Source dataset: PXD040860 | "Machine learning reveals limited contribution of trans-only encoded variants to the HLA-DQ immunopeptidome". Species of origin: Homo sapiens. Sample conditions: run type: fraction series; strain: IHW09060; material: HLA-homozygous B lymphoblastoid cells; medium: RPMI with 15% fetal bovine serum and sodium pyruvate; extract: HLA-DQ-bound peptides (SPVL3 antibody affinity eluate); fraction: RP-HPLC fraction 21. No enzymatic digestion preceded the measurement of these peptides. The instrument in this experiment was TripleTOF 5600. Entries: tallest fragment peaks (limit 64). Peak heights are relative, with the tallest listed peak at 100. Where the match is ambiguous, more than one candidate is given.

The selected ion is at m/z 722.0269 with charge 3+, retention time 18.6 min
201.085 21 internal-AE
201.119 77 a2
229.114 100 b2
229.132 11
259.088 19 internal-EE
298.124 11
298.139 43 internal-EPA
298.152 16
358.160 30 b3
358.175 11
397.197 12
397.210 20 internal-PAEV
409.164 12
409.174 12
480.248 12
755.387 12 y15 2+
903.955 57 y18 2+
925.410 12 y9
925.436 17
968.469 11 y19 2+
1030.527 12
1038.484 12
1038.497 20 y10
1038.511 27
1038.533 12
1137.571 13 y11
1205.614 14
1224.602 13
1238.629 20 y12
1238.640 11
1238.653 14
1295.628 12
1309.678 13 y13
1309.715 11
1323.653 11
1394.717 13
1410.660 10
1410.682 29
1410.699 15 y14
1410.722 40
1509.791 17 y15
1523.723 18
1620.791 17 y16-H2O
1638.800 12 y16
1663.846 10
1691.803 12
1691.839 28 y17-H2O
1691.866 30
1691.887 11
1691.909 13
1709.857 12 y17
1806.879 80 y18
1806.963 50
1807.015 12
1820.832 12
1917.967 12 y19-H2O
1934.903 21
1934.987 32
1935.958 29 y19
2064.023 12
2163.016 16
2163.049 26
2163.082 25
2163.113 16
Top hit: VEEPAEVTATVLASRDDHGAP [99%]
Elemental formula: C91H146N26O35; Monoisotopic mass: 2163.0444 Da; From protein: Intercellular adhesion molecule 3 (ICAM3, P32942); Protein positions: 167-187; Observed mass: 2163.059 Da; Order taken from the database: V1-E2, A13-P21